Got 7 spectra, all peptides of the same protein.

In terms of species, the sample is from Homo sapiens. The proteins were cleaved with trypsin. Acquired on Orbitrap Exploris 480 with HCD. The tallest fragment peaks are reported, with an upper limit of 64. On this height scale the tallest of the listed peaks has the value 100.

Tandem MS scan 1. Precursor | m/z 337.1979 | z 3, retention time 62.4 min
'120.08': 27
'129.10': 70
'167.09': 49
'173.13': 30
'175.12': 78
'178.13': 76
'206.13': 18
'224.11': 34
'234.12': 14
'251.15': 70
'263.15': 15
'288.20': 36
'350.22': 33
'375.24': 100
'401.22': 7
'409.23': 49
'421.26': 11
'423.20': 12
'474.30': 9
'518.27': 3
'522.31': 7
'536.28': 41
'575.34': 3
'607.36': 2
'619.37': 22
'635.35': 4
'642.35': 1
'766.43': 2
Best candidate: LHVADVSLR
Estimated probability: 0.99
Interpreted peaks: 375.24 -> y3; 175.12 -> y1; 251.15 -> b2; 409.23 -> b8-H2O^2+; 536.28 -> b5; 288.20 -> y2; 350.22 -> b3; 423.20 -> HVAD internal; 421.26 -> b4; 474.30 -> y4; 635.35 -> b6; 518.27 -> b5-H2O; 607.36 -> a6; 642.35 -> y6-H2O

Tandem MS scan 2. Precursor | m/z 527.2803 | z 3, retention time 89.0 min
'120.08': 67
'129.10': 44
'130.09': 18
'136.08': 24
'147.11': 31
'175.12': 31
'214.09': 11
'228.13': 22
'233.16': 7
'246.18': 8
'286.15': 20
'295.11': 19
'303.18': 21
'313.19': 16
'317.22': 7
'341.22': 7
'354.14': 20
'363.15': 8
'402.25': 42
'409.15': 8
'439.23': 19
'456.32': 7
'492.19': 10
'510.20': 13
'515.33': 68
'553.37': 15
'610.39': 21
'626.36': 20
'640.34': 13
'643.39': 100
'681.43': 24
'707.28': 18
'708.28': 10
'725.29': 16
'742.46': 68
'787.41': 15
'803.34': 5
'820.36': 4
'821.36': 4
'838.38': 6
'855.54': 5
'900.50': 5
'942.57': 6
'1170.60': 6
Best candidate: FM(ox)NTQSIVQLVQR
Estimated probability: 0.99
Interpreted peaks: 643.39 -> y5; 515.33 -> y4; 742.46 -> y6; 120.08 -> imm. F; 402.25 -> y3; 175.12 -> y1; 228.13 -> VQ internal; 303.18 -> y2; 626.36 -> y5-NH3; 286.15 -> y2-NH3; 295.11 -> b2; 707.28 -> b6-H2O; 725.29 -> b6; 510.20 -> b4; 492.19 -> b4-H2O; 409.15 -> b3; 341.22 -> IVQ internal; 942.57 -> y8; 838.38 -> b7; 855.54 -> y7; 821.36 -> b7-NH3; 820.36 -> b7-H2O

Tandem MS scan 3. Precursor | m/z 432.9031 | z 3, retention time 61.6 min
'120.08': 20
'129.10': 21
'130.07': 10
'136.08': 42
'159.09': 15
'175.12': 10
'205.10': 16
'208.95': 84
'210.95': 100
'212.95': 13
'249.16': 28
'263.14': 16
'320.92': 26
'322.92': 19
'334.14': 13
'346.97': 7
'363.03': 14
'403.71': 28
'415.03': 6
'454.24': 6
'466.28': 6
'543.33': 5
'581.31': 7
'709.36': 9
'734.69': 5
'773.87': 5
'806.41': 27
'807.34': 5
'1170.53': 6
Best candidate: LYLTPQDYKR
Estimated probability: 0.99
Interpreted peaks: 136.08 -> imm. Y; 249.16 -> a2; 403.71 -> y6^2+; 806.41 -> y6; 175.12 -> y1; 709.36 -> y5; 581.31 -> y4; 454.24 -> y7^2+; 466.28 -> y3

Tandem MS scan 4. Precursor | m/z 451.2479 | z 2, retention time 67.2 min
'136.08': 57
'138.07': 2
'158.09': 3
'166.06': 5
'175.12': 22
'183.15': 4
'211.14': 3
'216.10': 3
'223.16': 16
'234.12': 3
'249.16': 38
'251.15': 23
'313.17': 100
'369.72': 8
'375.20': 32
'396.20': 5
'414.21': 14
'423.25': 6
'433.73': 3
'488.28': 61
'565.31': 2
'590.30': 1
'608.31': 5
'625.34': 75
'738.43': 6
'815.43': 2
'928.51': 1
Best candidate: YIHLAER
Estimated probability: 0.99
Interpreted peaks: 313.17 -> y5^2+; 625.34 -> y5; 488.28 -> y4; 136.08 -> imm. Y; 249.16 -> a2; 375.20 -> y3; 251.15 -> IH internal; 175.12 -> y1; 223.16 -> IH-CO internal; 414.21 -> b3; 369.72 -> y6^2+; 738.43 -> y6; 608.31 -> y5-NH3; 396.20 -> b3-H2O; 158.09 -> y1-NH3

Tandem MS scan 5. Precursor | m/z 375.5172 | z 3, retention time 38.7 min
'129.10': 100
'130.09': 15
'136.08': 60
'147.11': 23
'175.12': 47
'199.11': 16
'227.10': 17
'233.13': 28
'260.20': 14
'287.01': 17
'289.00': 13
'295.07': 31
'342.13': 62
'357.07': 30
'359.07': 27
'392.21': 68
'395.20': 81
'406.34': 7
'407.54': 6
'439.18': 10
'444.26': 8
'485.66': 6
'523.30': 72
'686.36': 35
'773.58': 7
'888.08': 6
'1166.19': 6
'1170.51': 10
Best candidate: PEDPYKGYR
Estimated probability: 0.99
Interpreted peaks: 395.20 -> y3; 523.30 -> y4; 392.21 -> y6^2+; 342.13 -> b3; 136.08 -> imm. Y; 175.12 -> y1; 686.36 -> y5; 227.10 -> b2; 199.11 -> a2; 439.18 -> b4

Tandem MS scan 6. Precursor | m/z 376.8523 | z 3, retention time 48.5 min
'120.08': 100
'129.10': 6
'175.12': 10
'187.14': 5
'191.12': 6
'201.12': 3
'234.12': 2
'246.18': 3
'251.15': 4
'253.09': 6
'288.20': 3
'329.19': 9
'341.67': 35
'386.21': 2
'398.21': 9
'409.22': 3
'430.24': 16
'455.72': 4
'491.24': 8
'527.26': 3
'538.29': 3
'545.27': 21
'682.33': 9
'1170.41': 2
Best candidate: FADLHDTPGR
Estimated probability: 0.99
Interpreted peaks: 120.08 -> imm. F; 341.67 -> y6^2+; 545.27 -> y5; 430.24 -> y4; 175.12 -> y1; 329.19 -> y3; 398.21 -> y7^2+; 682.33 -> y6; 491.24 -> y9^2+; 191.12 -> a2; 253.09 -> HD internal; 455.72 -> y8^2+; 251.15 -> LH internal; 527.26 -> y5-H2O

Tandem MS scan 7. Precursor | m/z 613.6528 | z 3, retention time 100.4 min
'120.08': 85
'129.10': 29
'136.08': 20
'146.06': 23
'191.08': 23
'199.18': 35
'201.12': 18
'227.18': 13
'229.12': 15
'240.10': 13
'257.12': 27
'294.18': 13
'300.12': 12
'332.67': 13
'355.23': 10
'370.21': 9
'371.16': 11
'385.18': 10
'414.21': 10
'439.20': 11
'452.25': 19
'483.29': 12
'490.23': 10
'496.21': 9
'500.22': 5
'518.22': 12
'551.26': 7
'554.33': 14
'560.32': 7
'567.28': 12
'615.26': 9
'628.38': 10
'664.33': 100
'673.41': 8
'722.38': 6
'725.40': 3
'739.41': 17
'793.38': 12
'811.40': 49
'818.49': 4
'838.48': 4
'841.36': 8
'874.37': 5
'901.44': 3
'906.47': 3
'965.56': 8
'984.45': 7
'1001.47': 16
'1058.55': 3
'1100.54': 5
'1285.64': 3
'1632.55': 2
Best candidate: IIQQAGQVW(kyn)FPDSAFK
Estimated probability: 0.90
Interpreted peaks: 664.33 -> y6; 120.08 -> imm. F; 811.40 -> y7; 199.18 -> a2; 129.10 -> y1-H2O; 257.12 -> QQ internal; 452.25 -> y4; 739.41 -> b7; 1001.47 -> y8; 554.33 -> b5; 332.67 -> y6^2+; 294.18 -> y2; 227.18 -> b2; 793.38 -> y7-H2O; 567.28 -> y5; 300.12 -> PDS internal; 518.22 -> PDSAF internal; 483.29 -> b4; 371.16 -> PDSA internal; 355.23 -> b3; 385.18 -> QQAG internal; 370.21 -> IQQ internal; 984.45 -> y8-NH3; 722.38 -> b7-NH3; 1100.54 -> y9; 838.48 -> b8; 1285.64 -> y11

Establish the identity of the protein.
Acetyl-CoA carboxylase 1 (ACACA, Q13085).